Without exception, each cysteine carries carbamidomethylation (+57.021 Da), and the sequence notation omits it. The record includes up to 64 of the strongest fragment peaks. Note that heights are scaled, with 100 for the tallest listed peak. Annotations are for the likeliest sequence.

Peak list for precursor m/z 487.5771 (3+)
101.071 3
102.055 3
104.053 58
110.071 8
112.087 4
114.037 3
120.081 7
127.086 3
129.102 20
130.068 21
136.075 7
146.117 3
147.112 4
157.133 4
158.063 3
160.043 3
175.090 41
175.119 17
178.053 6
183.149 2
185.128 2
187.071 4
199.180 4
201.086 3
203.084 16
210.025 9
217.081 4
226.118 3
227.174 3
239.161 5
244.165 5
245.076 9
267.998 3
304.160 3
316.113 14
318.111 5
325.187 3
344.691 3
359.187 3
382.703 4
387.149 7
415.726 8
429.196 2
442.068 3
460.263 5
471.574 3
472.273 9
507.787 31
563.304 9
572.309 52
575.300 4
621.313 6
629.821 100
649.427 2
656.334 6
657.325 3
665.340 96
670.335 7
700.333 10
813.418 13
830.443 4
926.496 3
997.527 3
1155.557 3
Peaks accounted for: [(101.071, "imm(Q)"), (102.055, "imm(E)"), (104.053, "imm(M)"), (112.087, "imm(R-17)"), (157.133, "internal-AI-28"), (175.090, "a2"), (175.119, "y1"), (185.128, "internal-AI"), (187.071, "internal-AD"), (199.180, "internal-IL-28"), (201.086, "internal-EA"), (203.084, "b2"), (217.081, "internal-DE-28"), (227.174, "internal-IL"), (245.076, "internal-DE"), (304.160, "y2"), (316.113, "internal-ADE"), (318.111, "b3"), (359.187, "y5(2+)"), (387.149, "internal-ADEA"), (415.726, "y6(2+)"), (429.196, "internal-DEAI"), (460.263, "y3"), (472.273, "y7(2+)"), (507.787, "y8(2+)"), (563.304, "y9-18(2+)"), (572.309, "y9(2+)"), (621.313, "y10-17(2+)"), (629.821, "y10(2+)"), (656.334, "y11-18(2+)"), (665.340, "y11(2+)"), (700.333, "y5-17"), (813.418, "y6-17"), (830.443, "y6"), (926.496, "y7-17")]
Best candidate: MADEAILQERER
Chance of being right: 0.99
Modified residues: none
Calculated mass: 1459.7089 Da
Error: +0.4 ppm
Bonds covered: 10 of 11
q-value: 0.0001
Order not fixed by the main ion series: Q8-E9

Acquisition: Species in the dataset: Homo sapiens and Mus musculus. Protease for the digest: trypsin. Data were collected on Q Exactive.